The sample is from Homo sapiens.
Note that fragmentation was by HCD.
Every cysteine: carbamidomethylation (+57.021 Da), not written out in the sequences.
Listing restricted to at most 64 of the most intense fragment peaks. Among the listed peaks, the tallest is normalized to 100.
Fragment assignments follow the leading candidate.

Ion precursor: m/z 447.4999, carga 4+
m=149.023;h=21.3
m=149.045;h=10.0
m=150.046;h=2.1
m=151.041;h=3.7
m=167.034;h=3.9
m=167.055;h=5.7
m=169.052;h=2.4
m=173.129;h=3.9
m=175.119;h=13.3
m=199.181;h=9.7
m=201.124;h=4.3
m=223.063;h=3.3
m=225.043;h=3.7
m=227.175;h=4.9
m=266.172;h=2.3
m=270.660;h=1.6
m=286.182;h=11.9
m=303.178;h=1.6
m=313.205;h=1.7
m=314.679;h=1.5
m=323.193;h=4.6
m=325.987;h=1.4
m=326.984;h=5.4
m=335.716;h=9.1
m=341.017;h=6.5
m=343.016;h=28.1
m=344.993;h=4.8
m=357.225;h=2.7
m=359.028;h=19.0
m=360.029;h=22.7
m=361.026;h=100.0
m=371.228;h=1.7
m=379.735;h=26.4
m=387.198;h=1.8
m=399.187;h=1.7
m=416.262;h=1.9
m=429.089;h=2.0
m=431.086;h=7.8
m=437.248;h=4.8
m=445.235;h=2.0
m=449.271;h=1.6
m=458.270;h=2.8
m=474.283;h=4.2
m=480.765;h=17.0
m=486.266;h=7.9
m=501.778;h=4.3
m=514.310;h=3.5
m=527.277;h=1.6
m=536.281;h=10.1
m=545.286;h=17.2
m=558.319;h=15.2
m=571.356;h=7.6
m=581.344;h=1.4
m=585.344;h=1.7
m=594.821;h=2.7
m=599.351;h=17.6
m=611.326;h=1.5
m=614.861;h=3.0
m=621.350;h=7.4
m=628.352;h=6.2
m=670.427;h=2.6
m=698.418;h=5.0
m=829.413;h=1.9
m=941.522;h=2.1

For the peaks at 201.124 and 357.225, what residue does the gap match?
The gap equals 156.101 and corresponds to arginine (R), which has a residue mass of 156.101.

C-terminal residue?
Arginine (R)

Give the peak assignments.
379.735 = y6++, 599.351 = b5, 545.286 = y9++, 480.765 = y8++, 175.119 = y1, 536.281 = y9-H2O++, 486.266 = b4, 571.356 = a5, 628.352 = y5-NH3, 698.418 = b6, 437.248 = y7++, 323.193 = y5++, 201.124 = b2, 173.129 = a2, 514.310 = y4-NH3, 458.270 = a4, 357.225 = b3, 594.821 = y10++, 670.427 = a6, 266.172 = y4++, 314.679 = y5-NH3++, 581.344 = b5-H2O

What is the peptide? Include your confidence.
  SLRQ[Deamidated]LVESDINSLRR | high, 99%

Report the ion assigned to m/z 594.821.
The peak at m/z 594.821 is assigned to y10++, which represents the last 10 residues (VESDINSLRR), charge 2+.